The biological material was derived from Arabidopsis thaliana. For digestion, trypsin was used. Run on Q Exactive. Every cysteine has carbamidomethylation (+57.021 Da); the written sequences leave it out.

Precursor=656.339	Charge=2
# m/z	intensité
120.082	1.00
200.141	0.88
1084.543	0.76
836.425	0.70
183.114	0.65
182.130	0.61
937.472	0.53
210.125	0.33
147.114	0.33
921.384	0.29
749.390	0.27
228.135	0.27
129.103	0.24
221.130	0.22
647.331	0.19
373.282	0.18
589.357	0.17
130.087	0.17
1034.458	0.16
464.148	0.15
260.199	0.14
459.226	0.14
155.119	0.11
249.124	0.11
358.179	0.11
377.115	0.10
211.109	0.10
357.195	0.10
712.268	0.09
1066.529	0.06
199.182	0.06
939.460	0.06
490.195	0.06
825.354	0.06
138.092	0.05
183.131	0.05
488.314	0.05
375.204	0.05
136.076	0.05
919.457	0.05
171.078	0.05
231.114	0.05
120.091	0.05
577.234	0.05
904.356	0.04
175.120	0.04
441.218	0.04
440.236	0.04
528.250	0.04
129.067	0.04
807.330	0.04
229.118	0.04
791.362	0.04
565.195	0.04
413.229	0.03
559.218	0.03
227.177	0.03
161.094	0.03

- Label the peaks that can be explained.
  147.114: y1+ +K
260.199: y2+ +L
373.282: y3+ +L
488.314: y4+ +D
589.357: y5+ +T
749.390: y6+ +C
836.425: y7+ +S
937.472: y8+ +T
1084.543: y9+ +F
228.135: b2+ +QV
375.204: b3+ +F
129.103: y1-H2O+
130.087: y1-NH3+
919.457: y8-H2O+
1066.529: y9-H2O+
210.125: b2-H2O+
211.109: b2-NH3+
357.195: b3-H2O+
358.179: b3-NH3+
459.226: b4-NH3+
807.330: b7-NH3+
921.384: b8-H2O+
1034.458: b9-H2O+
200.141: a2+
647.331: precursor-H2O++
199.182: LL-CO internal
221.130: FT-CO internal
227.177: LL internal
229.118: DL internal
231.114: FT-H2O internal
249.124: FT internal
377.115: CTD internal
464.148: SCTD internal
120.082: F immonium

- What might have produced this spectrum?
  QVFTSCTDLLK [very high]

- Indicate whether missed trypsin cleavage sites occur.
  No, none.